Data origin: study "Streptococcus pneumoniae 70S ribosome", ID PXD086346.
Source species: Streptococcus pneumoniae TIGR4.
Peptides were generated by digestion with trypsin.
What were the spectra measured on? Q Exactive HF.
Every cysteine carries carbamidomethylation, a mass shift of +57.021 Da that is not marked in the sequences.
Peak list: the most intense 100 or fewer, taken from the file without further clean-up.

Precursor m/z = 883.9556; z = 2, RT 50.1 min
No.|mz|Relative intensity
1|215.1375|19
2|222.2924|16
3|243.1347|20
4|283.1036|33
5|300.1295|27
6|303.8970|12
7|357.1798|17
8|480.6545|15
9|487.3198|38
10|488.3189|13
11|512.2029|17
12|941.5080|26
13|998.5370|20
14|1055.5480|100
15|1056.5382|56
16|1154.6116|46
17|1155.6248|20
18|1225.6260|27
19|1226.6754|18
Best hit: LENGQAVGGPQNDGGLLK
Match confidence: fairly confident
PTMs: none
Elemental formula: C74H123N23O27
Monoisotopic mass: 1765.8959 Da
Mass error: +0.4 ppm
Share of listed intensity explained: 64%
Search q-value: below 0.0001
Source protein: Cell wall surface anchor family protein (SP_0462, A0A0H2UNT6)
Location: 631-648
Peak assignments:
* 215.1375 = a2
* 243.1347 = b2
* 300.1295 = internal-NGQ
* 357.1798 = b3
* 487.3198 = y5
* 488.3189 = y5 iso1
* 941.5080 = y9
* 998.5370 = y10
* 1055.5480 = y11
* 1154.6116 = y12
* 1155.6248 = y12 iso1